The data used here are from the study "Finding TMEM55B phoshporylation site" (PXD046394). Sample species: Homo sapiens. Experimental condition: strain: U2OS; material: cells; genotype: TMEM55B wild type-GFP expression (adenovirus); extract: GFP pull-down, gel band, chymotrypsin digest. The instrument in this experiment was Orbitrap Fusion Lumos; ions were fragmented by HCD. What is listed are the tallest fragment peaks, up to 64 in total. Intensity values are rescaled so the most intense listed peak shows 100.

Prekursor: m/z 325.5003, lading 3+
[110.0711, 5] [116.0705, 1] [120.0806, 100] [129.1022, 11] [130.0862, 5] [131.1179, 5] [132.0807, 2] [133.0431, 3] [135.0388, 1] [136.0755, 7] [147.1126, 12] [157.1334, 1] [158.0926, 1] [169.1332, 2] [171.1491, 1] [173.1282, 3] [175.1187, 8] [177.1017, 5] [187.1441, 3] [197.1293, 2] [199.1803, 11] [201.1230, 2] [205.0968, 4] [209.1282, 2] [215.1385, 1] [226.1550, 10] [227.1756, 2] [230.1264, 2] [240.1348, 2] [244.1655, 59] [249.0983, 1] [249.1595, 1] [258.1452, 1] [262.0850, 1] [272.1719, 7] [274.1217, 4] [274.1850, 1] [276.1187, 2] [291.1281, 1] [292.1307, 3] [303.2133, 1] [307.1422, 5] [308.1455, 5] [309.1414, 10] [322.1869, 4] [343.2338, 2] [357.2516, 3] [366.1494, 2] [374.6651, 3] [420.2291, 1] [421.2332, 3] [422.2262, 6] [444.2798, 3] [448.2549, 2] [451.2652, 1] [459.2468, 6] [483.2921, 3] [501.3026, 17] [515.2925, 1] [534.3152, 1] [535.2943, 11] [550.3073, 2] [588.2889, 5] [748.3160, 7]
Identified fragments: 110.0711 [imm. H] | 120.0806 [imm. F] | 133.0431 [imm. C(cam)] | 158.0926 [y1-NH3] | 175.1187 [y1] | 199.1803 [a2] | 227.1756 [b2] | 230.1264 [y3++] | 322.1869 [y2] | 366.1494 [y5-NH3++] | 374.6651 [y5++] | 459.2468 [y3] | 588.2889 [y4] | 748.3160 [y5]
Top hit: LLC(+57.02)EHFR
Confidence: 99%
Other possibilities: n/a
Molecular formula: C43H67N13O11S
Share of listed intensity explained: 40%
Residues whose order the peaks leave open: none